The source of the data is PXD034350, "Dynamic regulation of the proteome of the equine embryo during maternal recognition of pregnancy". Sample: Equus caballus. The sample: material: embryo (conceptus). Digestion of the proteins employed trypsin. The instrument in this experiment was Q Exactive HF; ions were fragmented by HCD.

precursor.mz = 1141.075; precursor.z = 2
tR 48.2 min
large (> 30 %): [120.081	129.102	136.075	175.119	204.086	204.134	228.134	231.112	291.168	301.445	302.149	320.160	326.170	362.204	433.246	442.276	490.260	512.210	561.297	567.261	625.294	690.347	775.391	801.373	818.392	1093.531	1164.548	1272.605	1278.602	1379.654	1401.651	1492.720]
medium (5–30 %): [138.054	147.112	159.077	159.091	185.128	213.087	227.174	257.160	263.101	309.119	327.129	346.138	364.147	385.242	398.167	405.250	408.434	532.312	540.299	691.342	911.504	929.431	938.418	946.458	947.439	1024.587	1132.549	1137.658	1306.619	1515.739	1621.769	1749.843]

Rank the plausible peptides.
* FTALVQELTNAFQQEAQASGK | 0.99

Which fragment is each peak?
ion	m/z
y1	147.112
y2	204.134
y3	291.168
y4	362.204
y5	490.260
y6	561.297
y7	690.347
y8	818.392
y9	946.458
y10	1093.531
y11	1164.548
y12	1278.602
y13	1379.654
y14	1492.720
y15	1621.769
y16	1749.843
b3	320.160
b4	433.246
b5	532.312
y1-18	129.102
y8-17	801.373
y9-17	929.431
b2-18	231.112
b3-18	302.149
a4	405.250
p-17^2+	1132.549
internal AS	159.077
internal AL	185.128
internal VQ	228.134
internal TALV	385.242
imm. F	120.081

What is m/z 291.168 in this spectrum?
Peak at m/z 291.168, assigned y3: the last 3 residues (SGK), charge 1+.

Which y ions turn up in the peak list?
y1, y2, y3, y4, y5, y6, y7, y8, y9, y10, y11, y12, y13, y14, y15 and y16.

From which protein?
Chitotriosidase-1 (CHIT1, F7AJP3), residues 155 to 175 (shared; other genes: 2).